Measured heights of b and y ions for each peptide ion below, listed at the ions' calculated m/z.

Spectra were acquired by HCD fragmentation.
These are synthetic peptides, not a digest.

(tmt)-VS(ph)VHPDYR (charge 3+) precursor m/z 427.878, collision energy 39
- 338.182 → 100 = y2
- 550.262 → 23 = y4
- 175.119 → 15 = y1
- 453.209 → 12 = y3
- 275.635 → 10 = y4^2
- 329.239 → 8 = b1
- 687.321 → 2 = y5
- 496.237 → 1 = b2

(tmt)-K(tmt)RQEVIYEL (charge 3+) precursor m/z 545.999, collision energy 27
- 752.948 → 100 = b8^2
- 688.427 → 62 = b7^2
- 606.895 → 55 = b6^2
- 132.102 → 27 = y1
- 550.353 → 15 = b5^2
- 261.145 → 5 = y2
- 424.208 → 5 = y3
- 500.819 → 4 = b4^2

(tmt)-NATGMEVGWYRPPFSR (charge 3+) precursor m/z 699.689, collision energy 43
- 603.325 → 100 = y5
- 175.119 → 87 = y1
- 573.319 → 87 = b4
- 833.402 → 68 = b6
- 704.360 → 60 = b5
- 344.213 → 56 = b1
- 506.272 → 27 = y4
- 415.250 → 25 = b2
- 516.298 → 21 = b3
- 989.492 → 21 = b8
- 632.833 → 18 = y10^2
- 877.428 → 12 = y15^2
- 932.471 → 10 = b7
- 262.151 → 9 = y2
- 302.166 → 9 = y5^2
- 583.299 → 9 = y9^2
- 1175.572 → 8 = b9
- 747.872 → 7 = b11^2
- 1108.569 → 7 = y8

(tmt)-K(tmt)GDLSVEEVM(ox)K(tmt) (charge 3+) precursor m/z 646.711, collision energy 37
- 380.242 → 100 = b3^2
- 658.877 → 69 = b8^2
- 480.300 → 59 = b5^2
- 594.355 → 58 = b7^2
- 529.834 → 27 = b6^2
- 376.276 → 23 = y1
- 708.411 → 17 = b9^2
- 436.784 → 14 = b4^2
- 523.311 → 11 = y2
- 759.477 → 11 = b3
- 959.593 → 10 = b5
- 622.380 → 7 = y3
- 1316.746 → 7 = b8
- 1187.704 → 6 = b7
- 751.422 → 5 = y4
- 880.465 → 5 = y5
- 587.428 → 4 = b1
- 872.561 → 4 = b4
- 1058.661 → 4 = b6
- 294.218 → 3 = b1^2
- 1415.815 → 3 = b9
- 262.159 → 2 = y2^2
- 781.929 → 2 = b10^2
- 1179.649 → 2 = y8
- 311.693 → 1 = y3^2
- 322.728 → 1 = b2^2
- 979.533 → 1 = y6
- 1066.565 → 1 = y7

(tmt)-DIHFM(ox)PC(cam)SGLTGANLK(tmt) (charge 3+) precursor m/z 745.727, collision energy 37
- 595.340 → 100 = b3
- 298.174 → 74 = b3^2
- 376.276 → 70 = y1
- 445.226 → 69 = b5^2
- 731.461 → 60 = y5
- 371.708 → 58 = b4^2
- 832.509 → 55 = y6
- 742.409 → 54 = b4
- 458.281 → 51 = b2
- 603.403 → 38 = y3
- 345.197 → 37 = b1
- 489.360 → 31 = y2
- 889.444 → 30 = b5
- 674.440 → 18 = y4
- 1002.615 → 14 = y8
- 1089.646 → 14 = y9
- 1346.730 → 10 = y11
- 645.794 → 9 = b9^2
- 573.767 → 8 = b7^2
- 945.593 → 7 = y7
- 673.869 → 4 = y11^2
- 1249.677 → 4 = y10
- 493.752 → 3 = b6^2
- 617.283 → 2 = b8^2
- 702.336 → 2 = b10^2

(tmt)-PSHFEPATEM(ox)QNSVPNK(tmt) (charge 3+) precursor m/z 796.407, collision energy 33
- 587.371 → 100 = y3
- 827.425 → 29 = b5
- 376.276 → 8 = y1
- 294.189 → 7 = y3^2
- 613.306 → 7 = b9^2
- 686.440 → 7 = y4
- 698.382 → 6 = b4
- 750.853 → 6 = b11^2
- 773.472 → 6 = y5
- 807.875 → 6 = b12^2
- 995.515 → 6 = b7
- 490.319 → 5 = y2
- 551.314 → 5 = b3
- 686.824 → 5 = b10^2
- 851.391 → 5 = b13^2
- 887.515 → 5 = y6
- 414.216 → 3 = b5^2
- 498.261 → 3 = b7^2
- 1225.605 → 3 = b9
- 462.742 → 2 = b6^2
- 1015.573 → 2 = y7
- 1096.562 → 2 = b8
- 548.785 → 1 = b8^2
- 780.898 → 1 = y12^2
- 1372.641 → 1 = b10

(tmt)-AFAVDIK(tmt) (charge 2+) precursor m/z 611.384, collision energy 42
- 489.360 → 100 = y2
- 301.207 → 85 = b1
- 733.408 → 81 = b5
- 519.313 → 74 = b3
- 448.276 → 66 = b2
- 376.276 → 63 = y1
- 604.387 → 30 = y3
- 618.381 → 25 = b4
- 703.455 → 13 = y4
- 774.492 → 12 = y5
- 921.561 → 11 = y6
- 846.492 → 9 = b6

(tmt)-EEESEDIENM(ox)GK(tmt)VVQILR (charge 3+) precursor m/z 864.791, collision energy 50
- 948.400 → 100 = b6
- 175.119 → 59 = y1
- 359.213 → 47 = b1
- 488.255 → 43 = b2
- 617.298 → 41 = b3
- 704.330 → 23 = b4
- 833.373 → 19 = b5
- 288.203 → 9 = y2
- 628.414 → 9 = y5
- 1061.484 → 9 = b7
- 1190.526 → 9 = b8
- 401.287 → 8 = y3
- 727.482 → 7 = y6
- 529.346 → 6 = y4
- 571.385 → 3 = y8^2
- 1304.569 → 3 = b9
- 1141.762 → 2 = y8